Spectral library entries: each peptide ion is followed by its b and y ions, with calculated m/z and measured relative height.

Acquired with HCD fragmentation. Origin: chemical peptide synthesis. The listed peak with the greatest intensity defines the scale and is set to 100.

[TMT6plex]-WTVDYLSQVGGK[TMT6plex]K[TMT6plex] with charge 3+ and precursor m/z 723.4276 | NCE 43
1274.820: 3% <y(8)>; 1222.631: 3% <b(8)>; 1161.736: 10% <y(7)>; 1094.572: 5% <b(7)>;
1074.703: 3% <y(6)>; 946.645: 15% <y(5)>; 894.456: 33% <b(5)>; 877.017: 4% <y(12)^2>;
847.577: 37% <y(4)>; 826.493: 2% <y(11)^2>; 790.555: 11% <y(3)>; 776.959: 2% <y(10)^2>;
733.534: 3% <y(2)>; 731.393: 100% <b(4)>; 719.445: 7% <y(9)^2>; 637.913: 5% <y(8)^2>;
616.366: 15% <b(3)>; 581.371: 13% <y(7)^2>; 537.855: 5% <y(6)^2>; 517.297: 41% <b(2)>;
473.826: 9% <y(5)^2>; 424.292: 16% <y(4)^2>; 416.250: 47% <b(1)>; 395.781: 4% <y(3)^2>;
376.276: 45% <y(1)>; 367.270: 3% <y(2)^2>

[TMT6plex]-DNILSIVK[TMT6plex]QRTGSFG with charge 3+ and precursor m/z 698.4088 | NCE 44
1521.895: 5% <y(12)>; 1408.811: 12% <y(11)>; 1208.695: 8% <y(9)>; 1109.626: 7% <y(8)>;
984.593: 6% <b(7)>; 885.524: 13% <b(6)>; 772.440: 46% <b(5)>; 761.451: 3% <y(12)^2>;
752.369: 10% <y(7)>; 704.909: 6% <y(11)^2>; 685.408: 35% <b(4)>; 671.429: 9% <b(8)^2>;
661.393: 5% <y(10)^2>; 624.310: 8% <y(6)>; 572.324: 76% <b(3)>; 555.317: 5% <y(8)^2>;
459.240: 100% <b(2)>; 345.197: 72% <b(1)>; 223.108: 13% <y(2)>

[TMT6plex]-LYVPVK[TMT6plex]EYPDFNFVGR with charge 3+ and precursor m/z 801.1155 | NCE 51
1243.574: 1% <y(10)>; 1114.532: 2% <y(9)>; 951.468: 4% <y(8)>; 854.416: 3% <y(7)>;
831.979: 2% <b(10)^2>; 801.507: 3% <b(5)>; 739.389: 26% <y(6)>; 725.939: 1% <b(8)^2>;
644.407: 5% <b(7)^2>; 605.386: 29% <b(3)>; 592.320: 4% <y(5)>; 579.886: 4% <b(6)^2>;
506.318: 69% <b(2)>; 343.254: 100% <b(1)>; 331.209: 7% <y(3)>; 232.140: 10% <y(2)>;
175.119: 32% <y(1)>

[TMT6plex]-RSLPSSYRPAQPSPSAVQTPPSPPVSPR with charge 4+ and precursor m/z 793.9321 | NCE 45
1499.801: 3% <b(27)^2>; 1176.669: 2% <b(8)>; 1162.621: 6% <y(11)>; 1070.079: 5% <b(18)^2>;
1034.563: 13% <y(10)>; 1020.568: 5% <b(7)>; 1006.050: 10% <b(17)^2>; 956.516: 24% <b(16)^2>;
933.515: 96% <y(9)>; 920.997: 19% <b(15)^2>; 877.481: 4% <b(14)^2>; 873.468: 5% <b(23)^3>;
857.504: 2% <b(6)>; 836.462: 100% <y(8)>; 828.955: 25% <b(13)^2>; 785.439: 4% <b(12)^2>;
739.410: 33% <y(7)>; 736.912: 33% <b(11)^2>; 672.883: 14% <b(10)^2>; 652.378: 67% <y(6)>;
637.364: 5% <b(9)^2>; 614.334: 7% <b(15)^3>; 588.838: 8% <b(8)^2>; 586.387: 8% <b(3)>;
585.323: 2% <b(14)^3>; 555.325: 53% <y(5)>; 552.972: 23% <b(13)^3>; 523.961: 9% <b(12)^3>;
491.611: 15% <b(11)^3>; 473.303: 5% <b(2)>; 467.261: 16% <y(9)^2>; 458.272: 8% <y(4)>;
418.735: 5% <y(8)^2>; 386.271: 15% <b(1)>; 359.204: 12% <y(3)>; 326.692: 55% <y(6)^2>;
278.166: 14% <y(5)^2>; 272.172: 17% <y(2)>; 237.155: 4% <b(2)^2>; 193.639: 1% <b(1)^2>;
175.119: 18% <y(1)>

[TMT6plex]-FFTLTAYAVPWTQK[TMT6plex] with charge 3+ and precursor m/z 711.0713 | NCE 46
1144.624: 2% <b(8)>; 1073.587: 12% <b(7)>; 910.524: 46% <b(6)>; 888.514: 31% <y(5)>;
839.486: 64% <b(5)>; 791.461: 20% <y(4)>; 738.439: 57% <b(4)>; 625.355: 100% <b(3)>;
605.382: 63% <y(3)>; 524.307: 47% <b(2)>; 504.334: 42% <y(2)>; 377.239: 42% <b(1)>;
376.276: 67% <y(1)>

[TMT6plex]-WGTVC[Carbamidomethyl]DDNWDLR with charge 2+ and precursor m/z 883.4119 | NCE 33
1591.705: 2% <b(11)>; 1478.621: 25% <b(10)>; 1350.574: 18% <y(11)>; 1192.505: 2% <y(9)>;
1177.515: 8% <b(8)>; 1093.437: 6% <y(8)>; 1063.472: 23% <b(7)>; 948.445: 17% <b(6)>;
833.418: 7% <b(5)>; 818.379: 18% <y(6)>; 703.352: 31% <y(5)>; 673.387: 11% <b(4)>;
574.319: 11% <b(3)>; 473.271: 3% <b(2)>; 416.250: 13% <b(1)>; 403.230: 2% <y(3)>;
288.203: 100% <y(2)>; 175.119: 24% <y(1)>

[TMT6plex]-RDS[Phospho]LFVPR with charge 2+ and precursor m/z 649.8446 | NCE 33
1027.517: 16% <b(6)>; 928.449: 6% <b(5)>; 631.393: 35% <y(5)>; 518.309: 16% <y(4)>;
514.262: 13% <b(6)^2>; 501.298: 47% <b(2)>; 464.728: 9% <b(5)^2>; 386.271: 28% <b(1)>;
371.240: 28% <y(3)>; 272.172: 100% <y(2)>; 175.119: 56% <y(1)>

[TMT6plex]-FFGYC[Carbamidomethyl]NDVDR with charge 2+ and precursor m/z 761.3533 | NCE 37
1347.588: 11% <b(9)>; 1232.561: 2% <b(8)>; 1145.468: 20% <y(9)>; 1133.492: 26% <b(7)>;
1018.465: 5% <b(6)>; 998.400: 17% <y(8)>; 941.378: 4% <y(7)>; 904.422: 8% <b(5)>;
778.315: 6% <y(6)>; 744.392: 28% <b(4)>; 618.284: 6% <y(5)>; 581.328: 38% <b(3)>;
524.307: 18% <b(2)>; 504.241: 6% <y(4)>; 389.214: 58% <y(3)>; 377.239: 41% <b(1)>;
290.146: 9% <y(2)>; 175.119: 100% <y(1)>

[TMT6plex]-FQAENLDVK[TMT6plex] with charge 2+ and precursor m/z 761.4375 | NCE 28
1146.599: 20% <b(8)>; 1145.636: 13% <y(8)>; 1047.531: 72% <b(7)>; 1017.578: 17% <y(7)>;
946.541: 10% <y(6)>; 819.420: 7% <b(5)>; 817.498: 20% <y(5)>; 705.377: 14% <b(4)>;
703.455: 9% <y(4)>; 590.371: 12% <y(3)>; 576.334: 13% <b(3)>; 505.297: 17% <b(2)>;
475.344: 100% <y(2)>; 377.239: 22% <b(1)>; 376.276: 27% <y(1)>